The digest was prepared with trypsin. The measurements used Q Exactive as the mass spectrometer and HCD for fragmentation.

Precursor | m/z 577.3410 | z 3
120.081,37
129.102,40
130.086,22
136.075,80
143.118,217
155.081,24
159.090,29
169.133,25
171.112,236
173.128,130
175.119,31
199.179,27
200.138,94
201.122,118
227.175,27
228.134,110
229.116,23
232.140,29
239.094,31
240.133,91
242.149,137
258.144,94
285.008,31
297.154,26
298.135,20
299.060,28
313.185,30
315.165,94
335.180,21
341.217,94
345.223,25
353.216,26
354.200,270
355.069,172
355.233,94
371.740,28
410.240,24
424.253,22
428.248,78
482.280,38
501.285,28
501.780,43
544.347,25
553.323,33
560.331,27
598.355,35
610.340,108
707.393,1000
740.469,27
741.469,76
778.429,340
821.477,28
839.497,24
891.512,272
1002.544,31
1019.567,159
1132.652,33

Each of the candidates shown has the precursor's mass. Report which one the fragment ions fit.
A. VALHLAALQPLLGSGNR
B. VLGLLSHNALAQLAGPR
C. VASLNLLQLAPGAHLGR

Answer: C

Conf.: 0.99
Fragment annotation: a2 (143.118), internal PG (155.081), b2 (171.112), internal SL-CO (173.128), y1 (175.119), internal LL-CO (199.179), internal LN-CO (200.138), internal SL (201.122), internal LL (227.175), internal LN (228.134), y2 (232.140), b3-H2O (240.133), internal LQ (242.149), b3 (258.144), internal APGA (297.154), internal QLA (313.185), internal SLN (315.165), internal LNL (341.217), y3 (345.223), b4-H2O (353.216), y7++ (354.200), internal LLQ (355.233), internal QLAP (410.240), internal SLNL (428.248), y4 (482.280), y10-NH3++ (501.780), y5 (553.323), b6 (598.355), y6 (610.340), y7 (707.393), y8 (778.429), b8 (839.497), y9 (891.512), y10-NH3 (1002.544), y10 (1019.567), y11 (1132.652)